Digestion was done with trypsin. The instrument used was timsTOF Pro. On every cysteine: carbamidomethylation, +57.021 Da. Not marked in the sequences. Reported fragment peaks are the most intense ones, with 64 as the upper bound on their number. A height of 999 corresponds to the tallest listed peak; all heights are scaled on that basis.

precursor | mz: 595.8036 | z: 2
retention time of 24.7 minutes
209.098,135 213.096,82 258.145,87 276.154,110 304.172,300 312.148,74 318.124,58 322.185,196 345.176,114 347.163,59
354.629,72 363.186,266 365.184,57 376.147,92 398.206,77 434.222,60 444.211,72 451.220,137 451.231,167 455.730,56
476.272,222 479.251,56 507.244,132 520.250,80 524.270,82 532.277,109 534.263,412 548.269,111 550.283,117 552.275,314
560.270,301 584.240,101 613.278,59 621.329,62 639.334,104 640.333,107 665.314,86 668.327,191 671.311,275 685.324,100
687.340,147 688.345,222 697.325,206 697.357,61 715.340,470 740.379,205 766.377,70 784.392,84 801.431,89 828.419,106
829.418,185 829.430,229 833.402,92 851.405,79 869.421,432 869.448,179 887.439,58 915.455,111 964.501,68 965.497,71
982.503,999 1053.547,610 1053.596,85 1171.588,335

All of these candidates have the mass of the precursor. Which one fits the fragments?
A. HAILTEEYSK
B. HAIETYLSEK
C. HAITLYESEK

HAIETYLSEK, listed as B. Matching the b and y ions to the spectrum gives 4 for A, 14 for B and 8 for C.

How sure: firm, 99%
Identified fragments: 258.145 y2-H2O | 276.154 y2 | 304.172 b3-H2O | 322.185 b3 | 345.176 y3-H2O | 363.186 y3 | 451.231 b4 | 476.272 y4 | 507.244 internal IETY | 534.263 b5-H2O | 552.275 b5 | 621.329 y5-H2O | 639.334 y5 | 687.340 a6 | 697.325 b6-H2O | 715.340 b6 | 740.379 y6 | 828.419 b7 | 851.405 y7-H2O | 869.421 y7 | 915.455 b8 | 964.501 y8-H2O | 965.497 y8-H2O 13C | 982.503 y8 | 1053.547 y9